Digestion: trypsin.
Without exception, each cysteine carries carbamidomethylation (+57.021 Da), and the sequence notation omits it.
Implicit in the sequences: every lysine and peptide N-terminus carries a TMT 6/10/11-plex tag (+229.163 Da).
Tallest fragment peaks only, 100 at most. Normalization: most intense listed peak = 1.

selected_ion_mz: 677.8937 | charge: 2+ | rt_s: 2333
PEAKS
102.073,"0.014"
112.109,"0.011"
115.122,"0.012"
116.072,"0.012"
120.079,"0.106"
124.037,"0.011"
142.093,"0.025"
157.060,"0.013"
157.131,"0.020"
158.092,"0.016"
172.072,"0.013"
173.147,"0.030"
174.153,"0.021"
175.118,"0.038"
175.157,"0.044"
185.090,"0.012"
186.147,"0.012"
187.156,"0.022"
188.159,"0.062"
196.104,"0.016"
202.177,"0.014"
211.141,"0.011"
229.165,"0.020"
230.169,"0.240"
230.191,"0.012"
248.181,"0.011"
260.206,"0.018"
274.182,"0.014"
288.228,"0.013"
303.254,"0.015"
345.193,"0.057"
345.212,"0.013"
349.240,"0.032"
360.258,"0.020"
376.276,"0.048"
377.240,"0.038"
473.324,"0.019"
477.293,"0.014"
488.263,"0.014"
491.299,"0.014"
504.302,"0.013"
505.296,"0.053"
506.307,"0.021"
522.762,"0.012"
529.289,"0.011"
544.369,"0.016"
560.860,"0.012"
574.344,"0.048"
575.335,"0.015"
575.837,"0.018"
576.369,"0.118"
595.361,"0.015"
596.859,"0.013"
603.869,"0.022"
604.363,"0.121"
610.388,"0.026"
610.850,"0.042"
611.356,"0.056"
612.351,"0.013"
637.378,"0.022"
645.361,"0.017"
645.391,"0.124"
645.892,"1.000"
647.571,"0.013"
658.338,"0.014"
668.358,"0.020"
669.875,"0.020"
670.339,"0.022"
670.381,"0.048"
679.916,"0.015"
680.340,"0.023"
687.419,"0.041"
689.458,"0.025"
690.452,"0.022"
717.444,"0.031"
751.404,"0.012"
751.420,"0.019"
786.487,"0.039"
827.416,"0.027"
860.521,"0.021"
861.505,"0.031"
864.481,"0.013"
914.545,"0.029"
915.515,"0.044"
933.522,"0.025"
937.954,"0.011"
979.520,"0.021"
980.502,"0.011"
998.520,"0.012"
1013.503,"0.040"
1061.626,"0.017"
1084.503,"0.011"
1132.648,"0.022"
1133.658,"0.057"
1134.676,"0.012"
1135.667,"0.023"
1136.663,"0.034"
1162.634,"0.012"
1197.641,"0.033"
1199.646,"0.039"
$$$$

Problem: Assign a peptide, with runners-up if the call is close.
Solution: {"FQVLM[Oxidation]DK": "99%"}

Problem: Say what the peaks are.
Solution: 645.892 parent-CH4SO++, 230.169 tag ion, 604.363 b3+, 576.369 a3+, 120.079 F immonium, 505.296 b2+, 376.276 y1+, 915.515 b6-CH4SO+, 687.419 y4-CH4SO+, 786.487 y5-CH4SO+, 377.240 b1+, 349.240 a1+, 717.444 b4+, 914.545 y6-CH4SO+, 689.458 a4+, 979.520 b6+, 751.420 y4+, 491.299 y2+, 488.263 b2-NH3+, 864.481 b5+